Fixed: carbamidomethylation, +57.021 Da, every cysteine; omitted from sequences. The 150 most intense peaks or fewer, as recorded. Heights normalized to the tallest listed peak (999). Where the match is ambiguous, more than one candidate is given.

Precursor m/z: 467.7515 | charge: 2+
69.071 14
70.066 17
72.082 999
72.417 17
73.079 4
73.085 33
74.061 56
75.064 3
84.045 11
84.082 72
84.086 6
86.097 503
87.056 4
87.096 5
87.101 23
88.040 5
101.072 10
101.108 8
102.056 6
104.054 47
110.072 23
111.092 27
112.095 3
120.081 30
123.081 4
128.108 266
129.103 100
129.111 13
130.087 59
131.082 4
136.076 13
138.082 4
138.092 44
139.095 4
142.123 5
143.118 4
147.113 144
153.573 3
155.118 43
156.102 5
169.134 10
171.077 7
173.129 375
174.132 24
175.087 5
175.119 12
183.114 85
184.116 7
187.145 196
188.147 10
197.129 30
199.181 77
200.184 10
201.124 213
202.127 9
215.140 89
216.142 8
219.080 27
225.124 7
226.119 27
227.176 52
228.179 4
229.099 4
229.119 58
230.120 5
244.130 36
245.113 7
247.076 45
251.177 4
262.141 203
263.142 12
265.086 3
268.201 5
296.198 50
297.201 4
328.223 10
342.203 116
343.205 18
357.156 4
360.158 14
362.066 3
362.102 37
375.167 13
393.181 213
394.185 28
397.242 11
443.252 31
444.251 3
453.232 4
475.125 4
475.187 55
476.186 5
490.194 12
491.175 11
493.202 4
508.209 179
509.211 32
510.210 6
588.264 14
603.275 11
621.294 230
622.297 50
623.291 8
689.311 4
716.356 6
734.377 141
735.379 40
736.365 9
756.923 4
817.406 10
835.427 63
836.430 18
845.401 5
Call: VTILDMDK
Estimated confidence: 99%
Alternatives: none close
Mods: none
Formula: C40H71N9O14S
Monoisotopic mass: 933.4841 Da
Share of listed intensity explained: 86%
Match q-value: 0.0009
Precursor neutral mass: 933.488 Da
Residues the ladder does not order: none
Marked peaks: 72.082 is immonium V; 73.085 is immonium V isotope; 74.061 is immonium T; 75.064 is immonium T isotope; 84.082 is immonium K-NH3; 86.097 is immonium L/I; 87.101 is immonium L/I isotope; 88.040 is immonium D; 101.108 is immonium K; 104.054 is immonium M; 129.103 is y1-H2O; 130.087 is y1-NH3; 147.113 is y1; 173.129 is a2; 174.132 is a2 isotope; 183.114 is b2-H2O; 184.116 is b2-H2O isotope; 187.145 is int(TI-CO); 188.147 is int(TI-CO) isotope; 197.129 is int(TI-H2O); 199.181 is int(IL-CO); 200.184 is int(IL-CO) isotope; 201.124 is b2; 202.127 is b2 isotope; 215.140 is int(TI); 216.142 is int(TI) isotope; 219.080 is int(DM-CO); 227.176 is int(IL); 228.179 is int(IL) isotope; 229.119 is int(LD); 230.120 is int(LD) isotope; 244.130 is y2-H2O; 245.113 is y2-NH3; 247.076 is int(DM); 262.141 is y2; 263.142 is y2 isotope; 296.198 is b3-H2O; 297.201 is b3-H2O isotope; 328.223 is int(TIL); 342.203 is int(ILD); 343.205 is int(ILD) isotope; 360.158 is int(LDM); 362.102 is int(DMD); 375.167 is y3-H2O; 393.181 is y3; 394.185 is y3 isotope; 443.252 is int(TILD); 444.251 is int(TILD) isotope; 475.187 is int(LDMD); 476.186 is int(LDMD) isotope; 490.194 is y4-H2O; 508.209 is y4; 509.211 is y4 isotope; 510.210 is y4 2nd isotope; 621.294 is y5; 622.297 is y5 isotope; 734.377 is y6; 735.379 is y6 isotope; 835.427 is y7; 836.430 is y7 isotope

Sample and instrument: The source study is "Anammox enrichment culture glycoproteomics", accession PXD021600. Species in the dataset: Candidatus Kuenenia stuttgartensis and Candidatus Brocadia sapporoensis. Conditions of this sample: material: enrichment culture biomass. Protease: trypsin. Mass spectrometer Q Exactive, fragmentation HCD.